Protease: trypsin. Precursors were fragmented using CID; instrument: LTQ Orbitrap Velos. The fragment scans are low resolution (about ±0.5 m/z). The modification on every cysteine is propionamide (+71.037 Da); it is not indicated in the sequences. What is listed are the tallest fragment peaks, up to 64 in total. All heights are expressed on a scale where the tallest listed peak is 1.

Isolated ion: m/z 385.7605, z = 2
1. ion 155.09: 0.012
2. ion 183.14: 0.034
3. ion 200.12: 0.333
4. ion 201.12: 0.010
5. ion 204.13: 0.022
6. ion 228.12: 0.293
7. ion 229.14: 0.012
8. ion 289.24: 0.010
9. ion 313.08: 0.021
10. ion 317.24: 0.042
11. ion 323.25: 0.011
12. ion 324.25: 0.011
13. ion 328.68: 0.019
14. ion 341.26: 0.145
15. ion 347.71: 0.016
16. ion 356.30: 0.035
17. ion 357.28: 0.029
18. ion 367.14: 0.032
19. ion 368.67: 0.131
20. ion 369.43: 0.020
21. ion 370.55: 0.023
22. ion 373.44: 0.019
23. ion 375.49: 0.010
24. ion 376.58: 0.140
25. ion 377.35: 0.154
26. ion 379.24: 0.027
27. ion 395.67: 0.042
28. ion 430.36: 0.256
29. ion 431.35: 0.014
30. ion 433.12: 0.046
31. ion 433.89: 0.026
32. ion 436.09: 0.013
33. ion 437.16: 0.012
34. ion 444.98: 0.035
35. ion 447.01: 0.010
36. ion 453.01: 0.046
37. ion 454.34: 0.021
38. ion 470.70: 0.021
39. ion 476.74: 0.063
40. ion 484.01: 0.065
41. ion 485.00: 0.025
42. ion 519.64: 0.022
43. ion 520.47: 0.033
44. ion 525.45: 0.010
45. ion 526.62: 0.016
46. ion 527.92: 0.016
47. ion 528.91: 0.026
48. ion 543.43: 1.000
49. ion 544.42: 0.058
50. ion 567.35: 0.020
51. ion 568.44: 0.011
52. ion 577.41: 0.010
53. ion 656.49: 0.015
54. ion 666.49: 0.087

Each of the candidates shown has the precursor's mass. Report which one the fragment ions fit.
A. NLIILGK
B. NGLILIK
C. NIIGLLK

Select A (NLIILGK). Match counts for b and y ions: 10 for A, 3 for B and 7 for C.

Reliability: secure
Assigned peaks:
200.12 a2
204.13 y2
228.12 b2
317.24 y3
341.26 b3
376.58 prec-H2O++
430.36 y4
431.35 y4 isotope
454.34 b4
543.43 y5
544.42 y5 isotope
567.35 b5